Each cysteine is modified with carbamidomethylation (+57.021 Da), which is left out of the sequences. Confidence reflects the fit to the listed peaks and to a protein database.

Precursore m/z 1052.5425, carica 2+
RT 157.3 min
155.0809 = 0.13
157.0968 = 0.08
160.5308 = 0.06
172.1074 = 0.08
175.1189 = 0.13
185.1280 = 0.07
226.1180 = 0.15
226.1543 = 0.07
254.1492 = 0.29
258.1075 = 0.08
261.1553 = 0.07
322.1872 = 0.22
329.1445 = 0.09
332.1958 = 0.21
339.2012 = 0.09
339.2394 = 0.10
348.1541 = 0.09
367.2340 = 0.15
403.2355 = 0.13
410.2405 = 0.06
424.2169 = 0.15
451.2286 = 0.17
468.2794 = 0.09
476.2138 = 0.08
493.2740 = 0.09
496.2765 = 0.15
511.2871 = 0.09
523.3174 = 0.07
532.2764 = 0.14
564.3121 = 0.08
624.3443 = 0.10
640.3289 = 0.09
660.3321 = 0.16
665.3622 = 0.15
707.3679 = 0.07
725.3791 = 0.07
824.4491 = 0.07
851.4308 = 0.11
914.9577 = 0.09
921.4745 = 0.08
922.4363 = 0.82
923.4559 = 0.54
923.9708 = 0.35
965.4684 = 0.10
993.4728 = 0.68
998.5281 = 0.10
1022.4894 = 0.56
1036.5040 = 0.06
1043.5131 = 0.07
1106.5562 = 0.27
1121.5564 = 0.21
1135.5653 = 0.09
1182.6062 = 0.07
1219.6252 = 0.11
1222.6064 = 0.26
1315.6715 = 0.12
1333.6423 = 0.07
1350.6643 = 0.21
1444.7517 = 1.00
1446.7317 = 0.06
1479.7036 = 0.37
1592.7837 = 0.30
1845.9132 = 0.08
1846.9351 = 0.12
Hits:
#1 ALFAEQPQLIAPGGNAYTSR, probability 99%
Formula: C94H146N26O29
Calculated monoisotopic mass: 2103.0749 Da
Error: -2.1 ppm
Intensity explained: 39%
Cleavages seen: 9 of 19
Observed mass: 2103.070 Da
Order not shown by the fragments: A1-L2, P7-L9, P12-S19
Identified fragments:
1444.7517 y14
922.4363 y9
993.4728 y10
1106.5562 y11
332.1958 b3
660.3321 b6
226.1180 internal-APG
532.2764 b5
175.1189 y1
403.2355 b4
851.4308 y16^2
998.5281 b9
339.2012 internal-PQL
348.1541 internal-FAE
329.1445 internal-AEQ
476.2138 internal-FAEQ
185.1280 b2

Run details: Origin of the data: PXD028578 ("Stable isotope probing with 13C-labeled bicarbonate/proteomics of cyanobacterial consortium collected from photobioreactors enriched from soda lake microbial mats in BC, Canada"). Experimental condition: organism: cyanobacterial consortium (Candidatus Phormidium alkaliphilum with heterotrophic bacteria); material: cell pellet; treatment: 13C-bicarbonate (2% 13C); setting: stirred photobioreactor, 16:8 h light:dark. Proteins were subjected to digestion with trypsin. Mass spectrometer Q Exactive, fragmentation HCD.